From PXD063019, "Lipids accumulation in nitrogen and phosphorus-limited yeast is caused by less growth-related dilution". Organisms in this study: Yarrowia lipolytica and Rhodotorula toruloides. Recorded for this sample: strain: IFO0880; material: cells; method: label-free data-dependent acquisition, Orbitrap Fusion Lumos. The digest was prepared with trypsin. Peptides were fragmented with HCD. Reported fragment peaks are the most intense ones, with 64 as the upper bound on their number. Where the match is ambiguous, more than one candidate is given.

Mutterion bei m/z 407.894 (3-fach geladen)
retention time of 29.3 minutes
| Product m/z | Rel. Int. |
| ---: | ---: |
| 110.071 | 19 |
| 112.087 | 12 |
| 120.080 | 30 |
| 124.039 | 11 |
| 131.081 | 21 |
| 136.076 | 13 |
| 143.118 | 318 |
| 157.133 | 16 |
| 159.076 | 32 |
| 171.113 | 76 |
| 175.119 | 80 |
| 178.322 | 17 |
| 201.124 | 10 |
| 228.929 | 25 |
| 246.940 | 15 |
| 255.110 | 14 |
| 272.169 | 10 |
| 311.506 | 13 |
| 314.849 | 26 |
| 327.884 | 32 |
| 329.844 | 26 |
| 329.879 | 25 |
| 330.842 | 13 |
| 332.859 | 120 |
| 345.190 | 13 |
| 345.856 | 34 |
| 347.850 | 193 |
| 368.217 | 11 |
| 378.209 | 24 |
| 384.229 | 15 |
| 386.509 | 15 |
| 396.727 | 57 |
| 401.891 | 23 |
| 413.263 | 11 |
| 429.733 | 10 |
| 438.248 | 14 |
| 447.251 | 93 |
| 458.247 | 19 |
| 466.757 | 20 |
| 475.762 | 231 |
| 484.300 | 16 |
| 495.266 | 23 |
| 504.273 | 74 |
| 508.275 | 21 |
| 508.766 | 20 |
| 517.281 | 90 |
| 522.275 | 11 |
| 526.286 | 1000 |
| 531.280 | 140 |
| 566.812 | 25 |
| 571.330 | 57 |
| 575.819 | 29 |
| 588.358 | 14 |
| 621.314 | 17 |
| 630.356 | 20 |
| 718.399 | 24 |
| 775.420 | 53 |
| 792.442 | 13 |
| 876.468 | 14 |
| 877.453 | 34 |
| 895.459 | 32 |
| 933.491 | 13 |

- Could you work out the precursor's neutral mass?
  That works out to 1220.660 Da: (m/z − 1.00728) × 3.

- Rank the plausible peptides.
  AVTGTGFSAVRR (firm)

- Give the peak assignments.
  526.286 [y10 2+], 143.118 [a2], 475.762 [y9 2+], 447.251 [y8 2+], 517.281 [y10-H2O 2+], 175.119 [y1], 171.113 [b2], 571.330 [y5-NH3], 396.727 [y7 2+], 775.420 [y7-NH3], 159.076 [int TG], 120.080 [imm. F], 575.819 [y11 2+], 566.812 [y11-H2O 2+], 718.399 [y6-NH3], 401.891 [prec-H2O 3+], 131.081 [int TG-CO], 466.757 [y9-H2O 2+], 484.300 [y4-NH3], 876.468 [y8-NH3], 438.248 [y8-H2O 2+], 588.358 [y5], 792.442 [y7], 933.491 [y9-NH3], 112.087 [imm. R-NH3], 368.217 [y6 2+], 413.263 [y3-NH3], 201.124 [int VT]

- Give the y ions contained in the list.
  y1, y5, y6, y7, y8, y9, y10 and y11.